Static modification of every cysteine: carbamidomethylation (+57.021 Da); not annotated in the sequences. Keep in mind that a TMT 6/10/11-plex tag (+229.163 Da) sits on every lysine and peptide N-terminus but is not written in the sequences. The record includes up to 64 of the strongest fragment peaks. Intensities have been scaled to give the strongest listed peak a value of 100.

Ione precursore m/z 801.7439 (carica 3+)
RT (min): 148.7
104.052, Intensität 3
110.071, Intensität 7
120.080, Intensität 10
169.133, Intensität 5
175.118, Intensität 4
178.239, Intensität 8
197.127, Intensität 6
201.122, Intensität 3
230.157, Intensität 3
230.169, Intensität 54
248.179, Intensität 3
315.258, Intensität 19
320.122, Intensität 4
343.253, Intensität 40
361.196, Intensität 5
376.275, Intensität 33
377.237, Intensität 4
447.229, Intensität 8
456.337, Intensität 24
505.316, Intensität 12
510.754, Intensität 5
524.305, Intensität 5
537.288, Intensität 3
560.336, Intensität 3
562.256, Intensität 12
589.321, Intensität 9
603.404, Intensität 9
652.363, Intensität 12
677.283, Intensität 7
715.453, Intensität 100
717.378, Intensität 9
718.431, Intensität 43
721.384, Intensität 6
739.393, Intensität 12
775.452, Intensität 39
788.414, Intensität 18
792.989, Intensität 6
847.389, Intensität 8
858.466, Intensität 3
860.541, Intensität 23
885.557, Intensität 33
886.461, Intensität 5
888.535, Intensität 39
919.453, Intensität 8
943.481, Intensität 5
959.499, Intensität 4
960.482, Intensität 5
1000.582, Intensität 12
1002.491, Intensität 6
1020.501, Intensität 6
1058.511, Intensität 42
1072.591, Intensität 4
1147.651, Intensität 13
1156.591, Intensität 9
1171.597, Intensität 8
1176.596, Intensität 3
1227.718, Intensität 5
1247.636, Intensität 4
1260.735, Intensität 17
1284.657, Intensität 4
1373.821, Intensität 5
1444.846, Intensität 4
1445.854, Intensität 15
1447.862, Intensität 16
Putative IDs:
1. IMDQAMTVGAPVIGLN[+0.9840]DSGGAR	99%
Elemental formula: C98[13C]4H172N27[15N]O34S2 | Calculated mass: 2402.2137 Da | Error: -1.6 ppm | Share of listed intensity explained: 27% | Cleavages seen: 14 of 21 | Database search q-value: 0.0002 | From protein: Propionyl-CoA carboxylase beta chain, mitochondrial (PCCB, A0ABI7ZH36) | Protein positions: 236-257 | Organism: Felis catus
Assignments:
104.052, Intensität 3 (imm. M)
110.071, Intensität 7 (unknown)
120.080, Intensität 10 (unknown)
169.133, Intensität 5 (unknown)
175.118, Intensität 4 (y1)
178.239, Intensität 8 (unknown)
197.127, Intensität 6 (unknown)
201.122, Intensität 3 (unknown)
230.157, Intensität 3 (unknown)
230.169, Intensität 54 (intact tag)
248.179, Intensität 3 (unknown)
315.258, Intensität 19 (a1)
320.122, Intensität 4 (unknown)
343.253, Intensität 40 (b1)
361.196, Intensität 5 (unknown)
376.275, Intensität 33 (unknown)
377.237, Intensität 4 (unknown)
447.229, Intensität 8 (y5)
456.337, Intensität 24 (unknown)
505.316, Intensität 12 (unknown)
510.754, Intensität 5 (unknown)
524.305, Intensität 5 (unknown)
537.288, Intensität 3 (unknown)
560.336, Intensität 3 (unknown)
562.256, Intensität 12 (y6)
589.321, Intensität 9 (b3)
603.404, Intensität 9 (unknown)
652.363, Intensität 12 (unknown)
677.283, Intensität 7 (y7)
715.453, Intensität 100 (unknown)
717.378, Intensität 9 (b4)
718.431, Intensität 43 (unknown)
721.384, Intensität 6 (unknown)
739.393, Intensität 12 (unknown)
775.452, Intensität 39 (unknown)
788.414, Intensität 18 (b5)
792.989, Intensität 6 (unknown)
847.389, Intensität 8 (y9)
858.466, Intensität 3 (unknown)
860.541, Intensität 23 (unknown)
885.557, Intensität 33 (unknown)
886.461, Intensität 5 (unknown)
888.535, Intensität 39 (unknown)
919.453, Intensität 8 (b6)
943.481, Intensität 5 (unknown)
959.499, Intensität 4 (unknown)
960.482, Intensität 5 (unknown)
1000.582, Intensität 12 (unknown)
1002.491, Intensität 6 (b7-H2O)
1020.501, Intensität 6 (b7)
1058.511, Intensität 42 (unknown)
1072.591, Intensität 4 (unknown)
1147.651, Intensität 13 (unknown)
1156.591, Intensität 9 (y12)
1171.597, Intensität 8 (unknown)
1176.596, Intensität 3 (b9)
1227.718, Intensität 5 (unknown)
1247.636, Intensität 4 (b10)
1260.735, Intensität 17 (unknown)
1284.657, Intensität 4 (y14)
1373.821, Intensität 5 (unknown)
1444.846, Intensität 4 (unknown)
1445.854, Intensität 15 (unknown)
1447.862, Intensität 16 (unknown)

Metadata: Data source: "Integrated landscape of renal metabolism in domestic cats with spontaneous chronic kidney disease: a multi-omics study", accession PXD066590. Sampled organism(s): Felis catus. The sample: material: kidney cortex. The protease used was trypsin. What were the spectra measured on? Orbitrap Fusion Lumos.